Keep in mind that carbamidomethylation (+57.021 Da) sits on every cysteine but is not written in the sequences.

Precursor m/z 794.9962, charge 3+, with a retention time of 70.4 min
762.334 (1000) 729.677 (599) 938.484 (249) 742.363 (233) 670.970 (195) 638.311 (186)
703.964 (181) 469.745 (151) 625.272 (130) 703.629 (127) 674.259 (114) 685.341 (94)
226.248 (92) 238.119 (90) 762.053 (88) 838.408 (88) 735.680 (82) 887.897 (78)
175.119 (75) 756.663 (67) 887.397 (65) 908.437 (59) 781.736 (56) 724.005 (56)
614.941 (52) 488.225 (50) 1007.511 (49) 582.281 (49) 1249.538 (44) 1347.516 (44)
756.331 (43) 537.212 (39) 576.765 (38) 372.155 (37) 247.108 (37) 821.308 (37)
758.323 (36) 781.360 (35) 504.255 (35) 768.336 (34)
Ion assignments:
  175.119 y1
  685.341 y5
  742.363 y6
  938.484 y8
  469.745 y8(2+)
  781.360 y12(2+)
  887.397 y14(2+)
  703.629 y17(3+)
  372.155 b3
  821.308 b13(2+)
  1007.511 y9-H3PO4
  504.255 y9-H3PO4(2+)
  838.408 y14-H3PO4(2+)
  1347.516 b11-H3PO4
  674.259 b11-H3PO4(2+)
  247.108 a2
  762.334 p-H3PO4(3+)
  703.964 y17(3+) 13C
  887.897 y14(2+) 13C
Call: (pyro)-QYPAS(ph)PDRYHS(ph)PVGPFHER
Est. probability: 0.90
Formula: C101H141N29O35P2; Monoisotopic mass: 2381.9620 Da; Share of listed intensity explained: 57%; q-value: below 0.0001; Measured neutral mass: 2381.967 Da; Residues the ladder does not order: Q1-Y2, A4-S5, P6-D7, R8-S11, P12-V13, P15-E18

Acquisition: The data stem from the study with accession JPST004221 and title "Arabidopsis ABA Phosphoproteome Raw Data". Source species: Arabidopsis thaliana. The sample: strain: Col-0; genotype: wild type; material: root; treatment: abscisic acid (ABA); dose: 50 µM; time: 0 min; extract: phosphopeptide enrichment (HAMMOC). Proteolytic enzyme: trypsin. Mass spectrometer Q Exactive, fragmentation HCD.